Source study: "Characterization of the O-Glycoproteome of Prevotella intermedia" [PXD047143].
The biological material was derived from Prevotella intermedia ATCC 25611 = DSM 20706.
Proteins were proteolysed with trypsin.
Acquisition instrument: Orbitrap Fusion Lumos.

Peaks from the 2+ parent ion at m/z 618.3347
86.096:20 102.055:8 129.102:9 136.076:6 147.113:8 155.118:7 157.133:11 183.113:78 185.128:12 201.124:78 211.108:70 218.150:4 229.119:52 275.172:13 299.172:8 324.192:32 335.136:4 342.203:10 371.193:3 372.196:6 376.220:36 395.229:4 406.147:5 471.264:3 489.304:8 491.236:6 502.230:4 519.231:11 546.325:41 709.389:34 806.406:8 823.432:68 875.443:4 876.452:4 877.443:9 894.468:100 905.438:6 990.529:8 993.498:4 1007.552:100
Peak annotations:
147.113 y1 +K
218.150 y2 +A
275.172 y3 +G
376.220 y4 +T
489.304 y5 +I
546.325 y6 +G
709.389 y7 +Y
823.432 y8 +N
894.468 y9 +A
1007.552 y10 +L
229.119 b2 +(ac)-SV
342.203 b3 +L
129.102 y1-H2O
806.406 y8-NH3
876.452 y9-H2O
877.443 y9-NH3
990.529 y10-NH3
211.108 b2-H2O
324.192 b3-H2O
395.229 b4-H2O
102.055 a1
201.124 a2
157.133 int. LA-CO
185.128 int. LA
299.172 int. LAN
335.136 int. NYG
86.096 L/I immonium
136.076 Y immonium
Likeliest peptide: (ac)-SVLANYGITGAK, 0.50
Observed mass: 1234.655 Da